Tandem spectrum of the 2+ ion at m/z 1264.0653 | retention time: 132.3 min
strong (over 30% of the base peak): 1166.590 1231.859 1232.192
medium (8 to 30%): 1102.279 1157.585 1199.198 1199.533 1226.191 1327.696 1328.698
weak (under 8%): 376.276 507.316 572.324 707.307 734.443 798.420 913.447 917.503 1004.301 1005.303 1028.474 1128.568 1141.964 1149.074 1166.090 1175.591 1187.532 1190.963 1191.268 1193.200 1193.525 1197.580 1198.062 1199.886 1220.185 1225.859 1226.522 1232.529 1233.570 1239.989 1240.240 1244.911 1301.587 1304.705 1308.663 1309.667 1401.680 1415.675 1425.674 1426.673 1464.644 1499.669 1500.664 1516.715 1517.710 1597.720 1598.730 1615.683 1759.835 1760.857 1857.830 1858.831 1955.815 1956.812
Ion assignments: y1 = 376.276, y2 = 507.316, y4 = 734.443, y7 = 1128.568, y10 = 1499.669, y14 = 1955.815, b3 = 572.324, b5 = 798.420, b6 = 913.447, b7 = 1028.474, y6-H3PO4 = 917.503, y8-H3PO4 = 1197.580, y10-H3PO4 = 1401.680, y11-H3PO4 = 1516.715, y14-H3PO4 = 1857.830, b10-H3PO4 = 1301.587, y10 M+1 = 1500.664
Match: [TMT6plex]-NVEPEDDFGS[Phospho]LNS[Phospho]NIMK[TMT6plex]
Posterior probability: 90%
Not ruled out: nothing close
PTMs: a TMT 6/10/11-plex tag on the N-terminus, phosphorylation on S10, phosphorylation on S13 and a TMT 6/10/11-plex tag on K17
Monoisotopic mass: 2526.1156 Da
Mass error: +0.2 ppm
Matched intensity: 11%
Protein match: GYF domain-containing protein (PF3D7_0604500, C6KSP3)
Residues: 1883-1899
Observed mass: 2526.116 Da
Order not fixed by the main ion series: N1-E3, P4-E5, F8-S10, L11-S13, N14-I15

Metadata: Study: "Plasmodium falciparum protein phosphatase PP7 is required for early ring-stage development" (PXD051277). Source species: Plasmodium falciparum 3D7. Sample details: strain: 3D7 DiCre PP7-HA:loxP; material: schizonts (saponin-lysed parasite pellet); medium: RPMI 1640 with Albumax II in human erythrocytes; extract: SMOAC phosphopeptide enrichment, basic reversed-phase fractionation; tmt channels: vehicle (DMSO) vs rapamycin-induced PP7 disruption, 5 each; fraction: fraction 4. Proteolysis was carried out with trypsin. Mass spectrometer Orbitrap Eclipse, fragmentation CID.